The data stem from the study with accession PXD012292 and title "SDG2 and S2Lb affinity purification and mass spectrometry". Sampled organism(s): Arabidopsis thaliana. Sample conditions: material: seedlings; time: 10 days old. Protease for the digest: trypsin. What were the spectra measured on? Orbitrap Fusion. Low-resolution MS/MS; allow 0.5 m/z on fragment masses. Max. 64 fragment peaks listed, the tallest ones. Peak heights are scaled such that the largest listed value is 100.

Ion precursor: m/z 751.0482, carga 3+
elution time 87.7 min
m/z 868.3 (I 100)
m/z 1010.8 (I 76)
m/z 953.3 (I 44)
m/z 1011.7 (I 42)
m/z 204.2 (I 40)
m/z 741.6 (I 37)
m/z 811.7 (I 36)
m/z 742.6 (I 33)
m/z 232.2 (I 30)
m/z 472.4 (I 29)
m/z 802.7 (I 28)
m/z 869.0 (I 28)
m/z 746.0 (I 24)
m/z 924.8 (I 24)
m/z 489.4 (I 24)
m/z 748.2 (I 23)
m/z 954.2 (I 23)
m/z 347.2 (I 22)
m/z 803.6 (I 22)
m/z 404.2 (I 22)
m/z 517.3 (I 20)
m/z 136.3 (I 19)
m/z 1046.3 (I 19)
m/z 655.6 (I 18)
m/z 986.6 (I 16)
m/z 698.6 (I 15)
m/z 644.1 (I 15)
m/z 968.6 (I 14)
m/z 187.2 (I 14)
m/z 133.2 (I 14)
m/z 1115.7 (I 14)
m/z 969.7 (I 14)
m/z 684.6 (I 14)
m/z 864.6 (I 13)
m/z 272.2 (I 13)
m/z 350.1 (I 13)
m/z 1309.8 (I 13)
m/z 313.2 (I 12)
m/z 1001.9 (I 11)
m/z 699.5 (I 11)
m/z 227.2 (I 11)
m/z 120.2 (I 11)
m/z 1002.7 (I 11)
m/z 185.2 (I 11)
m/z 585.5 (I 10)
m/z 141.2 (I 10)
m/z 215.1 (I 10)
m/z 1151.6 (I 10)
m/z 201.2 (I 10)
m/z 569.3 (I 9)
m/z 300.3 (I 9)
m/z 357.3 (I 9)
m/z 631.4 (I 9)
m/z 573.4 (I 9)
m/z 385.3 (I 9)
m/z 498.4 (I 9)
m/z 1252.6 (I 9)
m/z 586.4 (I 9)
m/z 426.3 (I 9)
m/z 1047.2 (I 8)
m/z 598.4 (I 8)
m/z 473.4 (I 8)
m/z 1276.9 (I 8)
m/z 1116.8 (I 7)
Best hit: C(+57.02)ADGIIQAIGHFNLGPDLSPR
Conf.: firm, 99%
Modified residues: carbamidomethylation on C1; Formula: C98H155N29O30S; Theoretical neutral mass: 2250.1215 Da; Share of listed intensity explained: 52%; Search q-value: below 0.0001; Order not shown by the fragments: Q7-I9, N13-L14, P16-D17, L18-S19, P20-R21
Identified fragments: [(868.3, "y16²⁺"), (1010.8, "y19²⁺"), (953.3, "y18²⁺"), (204.2, "a2"), (741.6, "y7"), (811.7, "y15²⁺"), (232.2, "b2"), (472.4, "y4"), (924.8, "y17²⁺"), (347.2, "b3"), (404.2, "b4"), (517.3, "b5"), (1046.3, "y20²⁺"), (655.6, "y12²⁺"), (968.6, "y9"), (133.2, "a1"), (1115.7, "y10"), (684.6, "y6"), (272.2, "y2"), (1309.8, "y12"), (120.2, "immonium F"), (1252.6, "y11"), (473.4, "y4 M+1"), (1116.8, "y10 M+1")]